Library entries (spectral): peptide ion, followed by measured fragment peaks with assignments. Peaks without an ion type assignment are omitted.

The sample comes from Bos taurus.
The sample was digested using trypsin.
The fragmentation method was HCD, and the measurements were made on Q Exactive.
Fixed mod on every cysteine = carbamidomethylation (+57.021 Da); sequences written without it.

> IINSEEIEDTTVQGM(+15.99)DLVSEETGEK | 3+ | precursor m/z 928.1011
```
147.112 -- 26 "y1"
199.180 -- 35 "a2"
201.124 -- 17 "int TV"
227.175 -- 19 "b2"
333.173 -- 14 "y3"
448.148 -- 12 "int QGM(+15.99)D"
563.261 -- 13 "y5"
686.328 -- 13 "b6"
692.308 -- 21 "y6"
779.340 -- 100 "y7"
878.413 -- 52 "y8"
991.486 -- 14 "y9"
1043.502 -- 18 "b9"
1106.520 -- 36 "y10"
1246.578 -- 20 "y12-CH4SO"
1310.571 -- 48 "y12"
1421.594 -- 13 "y13-NH3"
1438.635 -- 21 "y13"
```
Posterior probability: 99%

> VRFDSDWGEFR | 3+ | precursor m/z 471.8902
```
159.091 -- 86 "Imm-W"
175.119 -- 24 "y1"
239.151 -- 12 "b2-NH3"
322.187 -- 60 "y2"
339.154 -- 17 "y5-NH3^2"
451.230 -- 14 "y3"
508.251 -- 100 "y4"
518.273 -- 21 "b4"
587.295 -- 11 "b5-H2O"
605.307 -- 18 "b5"
694.329 -- 22 "y5"
702.326 -- 12 "b6-H2O"
720.331 -- 92 "b6"
```
Posterior probability: 99%

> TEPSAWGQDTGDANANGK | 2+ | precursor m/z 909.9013
```
185.093 -- 9 "int PS"
203.103 -- 12 "a2"
204.135 -- 7 "y2"
231.098 -- 10 "b2"
238.119 -- 20 "int PSA-H2O"
256.130 -- 17 "int PSA"
318.178 -- 8 "y3"
389.216 -- 6 "y4"
442.207 -- 12 "int PSAW"
468.209 -- 8 "b5-H2O"
486.221 -- 9 "b5"
503.258 -- 7 "y5"
574.297 -- 13 "y6"
672.299 -- 8 "b6"
746.343 -- 11 "y8"
785.851 -- 11 "y16-H2O^2"
786.341 -- 18 "y16-NH3^2"
794.854 -- 100 "y16^2"
847.397 -- 16 "y9"
900.893 -- 5 "parent-H2O^2"
901.387 -- 10 "parent-NH3^2"
962.420 -- 18 "y10"
1073.453 -- 5 "b10"
1090.471 -- 8 "y11"
1130.478 -- 5 "b11"
1147.497 -- 43 "y12"
1333.578 -- 26 "y13"
1404.606 -- 7 "y14"
1588.693 -- 8 "y16"
```
Posterior probability: 99%

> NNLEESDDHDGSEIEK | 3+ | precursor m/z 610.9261
```
147.113 -- 85 "y1"
212.067 -- 44 "b2-NH3"
215.139 -- 28 "int LE-CO"
229.093 -- 92 "b2"
243.133 -- 31 "int LE"
258.144 -- 37 "y2-H2O"
276.155 -- 45 "y2"
325.149 -- 24 "b3-NH3"
342.179 -- 37 "b3"
389.238 -- 24 "y3"
515.228 -- 23 "y9^2"
616.257 -- 73 "y11^2"
662.333 -- 27 "y6"
671.772 -- 43 "y12-H2O^2"
680.779 -- 79 "y12^2"
736.294 -- 73 "y13-H2O^2"
745.302 -- 100 "y13^2"
777.361 -- 35 "y7"
801.841 -- 76 "y14^2"
```
Posterior probability: 99%